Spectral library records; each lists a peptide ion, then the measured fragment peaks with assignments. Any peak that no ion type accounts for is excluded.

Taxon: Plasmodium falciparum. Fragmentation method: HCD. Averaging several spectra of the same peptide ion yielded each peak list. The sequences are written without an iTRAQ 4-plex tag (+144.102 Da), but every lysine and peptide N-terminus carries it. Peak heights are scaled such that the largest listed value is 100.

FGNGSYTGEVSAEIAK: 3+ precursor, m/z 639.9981
131.08	10	int. TG-CO
136.08	38	imm Y
141.07	4	int. TG-H2O
145.11	25	whole tag
159.08	22	int. TG
169.10	6	int. VS-H2O
173.09	4	int. AE-CO
187.07	16	int. GE
187.11	4	int. VS
201.09	7	int. AE
201.12	5	int. EV-CO
229.12	3	int. EV
270.11	3	int. TGE-H2O
288.12	20	int. TGE
291.21	100	y1
292.18	6	b1
362.25	92	y2
463.24	9	b3
475.34	35	y3
520.27	11	b4
579.30	6	a5
586.37	8	y4-H2O
589.29	18	b5-H2O
604.38	19	y4
607.30	26	b5
675.42	13	y5
742.36	7	a6
752.35	9	b6-H2O
762.45	21	y6
770.36	14	b6
853.40	6	b7-H2O
861.52	4	y7
871.41	8	b7
910.42	4	b8-H2O
928.43	11	b8
1029.48	4	a9
1057.47	20	b9
Posterior probability: 99%

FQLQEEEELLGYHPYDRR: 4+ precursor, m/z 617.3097
136.08	15	imm Y
145.11	11	whole tag
157.11	6	y1-H2O
175.12	50	y1
231.10	11	int. EE-CO
241.08	50	int. EE-H2O
258.11	7	int. QE
259.09	32	int. EE
292.18	12	b1
313.21	12	y2-H2O
314.19	8	y2-NH3
331.22	54	y2
353.69	10	y5(2+)
358.15	13	int. GYH
420.24	81	b2
422.22	14	y6(2+)
471.23	7	int. LGYH
503.75	8	y7(2+)
505.33	14	a3
516.29	7	b3-NH3
523.75	10	y8-NH3(2+)
532.26	100	y8(2+)
533.32	75	b3
580.29	9	y9-NH3(2+)
588.80	75	y9(2+)
633.39	8	a4
636.83	8	y10-NH3(2+)
645.34	60	y10(2+)
661.38	48	b4
688.35	14	y5-H2O
689.34	25	y5-NH3
700.86	14	y11-H2O(2+)
706.37	17	y5
709.86	50	y11(2+)
765.38	18	y12-H2O(2+)
774.38	43	y12(2+)
790.42	39	b5
826.39	6	y6-NH3
829.90	13	y13-H2O(2+)
838.91	25	y13(2+)
894.42	11	y14-H2O(2+)
903.43	22	y14(2+)
919.47	18	b6
1046.49	6	y8-NH3
1048.51	12	b7
1177.55	13	b8
Posterior probability: 99%

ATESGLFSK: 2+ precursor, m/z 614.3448
145.11	29	whole tag
216.15	8	b1
291.21	79	y1
317.19	9	b2
360.24	10	y2-H2O
378.25	91	y2
418.24	9	a3
428.23	8	b3-H2O
446.24	41	b3
505.27	8	a4
515.26	22	b4-H2O
525.32	100	y3
533.27	26	b4
572.28	21	b5-H2O
590.29	43	b5
605.34	88	p-H2O(2+)
638.40	22	y4
675.38	13	a6
695.42	53	y5
703.38	36	b6
764.44	7	y6-H2O
782.45	72	y6
850.44	12	b7
911.49	16	y7
1012.55	31	y8
Posterior probability: 99%

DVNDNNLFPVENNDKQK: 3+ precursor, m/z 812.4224
145.11	44	whole tag
169.14	43	int. PV-CO
197.13	22	int. PV
200.14	12	int. NL-CO
228.14	7	int. NL
229.10	28	int. NN
230.08	19	int. ND
245.13	7	int. FP
260.14	100	b1
291.22	63	y1
326.17	10	int. PVE
329.15	6	int. VND
331.21	15	a2
342.18	9	int. NNL
344.12	11	int. NDN
346.24	50	y3(2+)
359.21	38	b2
401.27	15	y2-H2O
402.25	14	y2-NH3
419.28	17	y2
445.26	6	a3
458.17	6	int. NDNN
473.25	38	b3
517.80	12	y6(2+)
571.26	6	b4-NH3
582.33	11	y7(2+)
588.28	54	b4
631.86	6	y8(2+)
671.87	7	y9-NH3(2+)
680.39	28	y9(2+)
691.48	40	y3
702.33	36	b5
753.92	6	y10(2+)
788.38	9	a6
799.35	17	b6-NH3
806.51	7	y4
816.37	79	b6
912.43	6	b7-NH3
920.55	6	y5
929.46	24	b7
1034.60	11	y6
1163.64	10	y7
1359.77	18	y9
Posterior probability: 99%